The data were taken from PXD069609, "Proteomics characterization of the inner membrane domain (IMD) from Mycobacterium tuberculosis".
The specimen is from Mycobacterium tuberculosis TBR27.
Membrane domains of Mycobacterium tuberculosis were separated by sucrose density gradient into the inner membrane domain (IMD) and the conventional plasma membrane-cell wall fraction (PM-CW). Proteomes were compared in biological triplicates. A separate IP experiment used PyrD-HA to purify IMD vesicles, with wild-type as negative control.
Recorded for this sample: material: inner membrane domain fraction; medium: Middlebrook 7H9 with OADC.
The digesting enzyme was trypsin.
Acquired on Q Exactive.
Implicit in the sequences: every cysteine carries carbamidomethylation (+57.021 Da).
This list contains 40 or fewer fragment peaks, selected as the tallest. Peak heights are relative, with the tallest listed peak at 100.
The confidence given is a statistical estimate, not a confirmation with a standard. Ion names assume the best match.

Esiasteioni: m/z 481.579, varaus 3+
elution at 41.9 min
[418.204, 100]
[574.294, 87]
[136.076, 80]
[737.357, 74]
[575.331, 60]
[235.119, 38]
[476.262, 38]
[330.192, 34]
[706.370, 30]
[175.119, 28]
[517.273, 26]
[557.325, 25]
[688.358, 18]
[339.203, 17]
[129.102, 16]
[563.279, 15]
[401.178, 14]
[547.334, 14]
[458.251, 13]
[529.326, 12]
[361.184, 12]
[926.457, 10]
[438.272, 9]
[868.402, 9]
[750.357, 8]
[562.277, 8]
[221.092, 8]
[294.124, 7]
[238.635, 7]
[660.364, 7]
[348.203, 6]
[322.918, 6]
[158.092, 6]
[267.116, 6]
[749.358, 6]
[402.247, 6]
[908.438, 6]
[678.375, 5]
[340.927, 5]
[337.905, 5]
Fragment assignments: imm. Y at 136.076, y1-NH3 at 158.092, y1 at 175.119, internal-YG at 221.092, b2 at 235.119, b4 2+ at 238.635, b3-H2O at 330.192, internal-PLQ at 339.203, b3 at 348.203, y3 at 361.184, y4-NH3 at 401.178, y4 at 418.204, internal-PLQV at 438.272, b4-H2O at 458.251, b4 at 476.262, y5 at 517.273, a5 at 547.334, b5-H2O at 557.325, y6 at 574.294, b5 at 575.331, a6 at 678.375, b6-H2O at 688.358, b6 at 706.370, y7 at 737.357, y8 at 868.402, b8-H2O at 908.438, b8 at 926.457
Best match: HPLQVMYGVGGER
Chance of being right: 0.99
Matched intensity: 88%
Backbone bonds with an ion: 10 of 12
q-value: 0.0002
Protein: Trehalase (Rv2402, P71741)
Protein positions: 376-388
Taxon: Mycobacterium tuberculosis
Measured neutral mass: 1441.715 Da
Order not fixed by the main ion series: H1-P2, G11-E12